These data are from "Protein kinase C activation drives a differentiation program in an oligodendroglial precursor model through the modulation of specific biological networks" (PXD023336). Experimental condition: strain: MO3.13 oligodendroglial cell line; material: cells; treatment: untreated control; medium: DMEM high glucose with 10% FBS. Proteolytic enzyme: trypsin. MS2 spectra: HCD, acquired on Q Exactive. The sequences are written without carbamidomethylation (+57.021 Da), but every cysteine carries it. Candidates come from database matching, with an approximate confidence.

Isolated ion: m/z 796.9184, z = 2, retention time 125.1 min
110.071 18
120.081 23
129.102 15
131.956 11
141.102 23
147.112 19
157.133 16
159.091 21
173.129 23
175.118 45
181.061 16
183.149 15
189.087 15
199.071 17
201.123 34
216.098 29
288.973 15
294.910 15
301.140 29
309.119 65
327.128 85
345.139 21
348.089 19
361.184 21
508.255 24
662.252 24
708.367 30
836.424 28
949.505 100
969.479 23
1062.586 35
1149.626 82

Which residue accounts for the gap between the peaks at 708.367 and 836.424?
The spacing of 128.057 matches glutamine (Q), whose residue mass is 128.059.

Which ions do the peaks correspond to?
y8 949.505
b3-H2O 327.128
y10 1149.626
y1 175.118
y9 1062.586
int. SI 201.123
y6 708.367
int. SQ 216.098
y7 836.424
y4 508.255
imm(F) 120.081
int. SI-CO 173.129
b3 345.139
y3 361.184
b2-H2O 199.071
a2 189.087

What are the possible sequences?
ESQVSILQSLFGER
Chance of being right: 99%
Other contenders: none close

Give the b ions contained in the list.
b3.

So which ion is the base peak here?
m/z 949.505 is assigned as y8, that is, the last 8 residues (LQSLFGER), charge 1+.

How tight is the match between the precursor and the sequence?
The m/z should be 796.9176 in theory, so the error is +1.0 ppm.

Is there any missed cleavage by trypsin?
No, none.